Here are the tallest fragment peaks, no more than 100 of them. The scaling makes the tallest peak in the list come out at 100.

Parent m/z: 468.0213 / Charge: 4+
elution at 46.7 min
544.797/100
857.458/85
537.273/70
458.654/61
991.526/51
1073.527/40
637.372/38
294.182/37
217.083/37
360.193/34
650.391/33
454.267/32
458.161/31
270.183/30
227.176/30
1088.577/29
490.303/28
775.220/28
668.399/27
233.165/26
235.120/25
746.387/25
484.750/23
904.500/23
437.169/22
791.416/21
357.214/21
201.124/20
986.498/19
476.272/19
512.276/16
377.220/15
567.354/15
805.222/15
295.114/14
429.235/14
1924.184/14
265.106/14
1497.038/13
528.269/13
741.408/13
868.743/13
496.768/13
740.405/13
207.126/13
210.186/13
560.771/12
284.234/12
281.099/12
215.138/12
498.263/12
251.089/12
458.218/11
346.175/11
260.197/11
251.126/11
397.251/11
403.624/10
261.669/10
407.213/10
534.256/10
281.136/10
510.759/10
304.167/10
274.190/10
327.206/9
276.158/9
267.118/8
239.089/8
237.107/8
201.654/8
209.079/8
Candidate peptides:
- KLDPITIPSLEK(+58.01)SIEK (prob. 0.75)
Measured neutral mass: 1868.056 Da
Ion assignments: y2+ = 276.158, b3+ = 357.214, int. LEK(+58.01) = 429.235, b4+ = 454.267, y4+ = 476.272, y9++ = 544.797, b5+ = 567.354, b6-H2O+ = 650.391, b6+ = 668.399, y6+ = 791.416, y7+ = 904.500, y8+ = 991.526, y9+ = 1088.577

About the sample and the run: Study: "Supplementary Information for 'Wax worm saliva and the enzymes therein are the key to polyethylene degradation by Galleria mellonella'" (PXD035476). Origin (species): Galleria mellonella. Recorded for this sample: material: saliva; time: larva; medium: beeswax. The protein sample was treated with trypsin for digestion. Instrument = Q Exactive HF.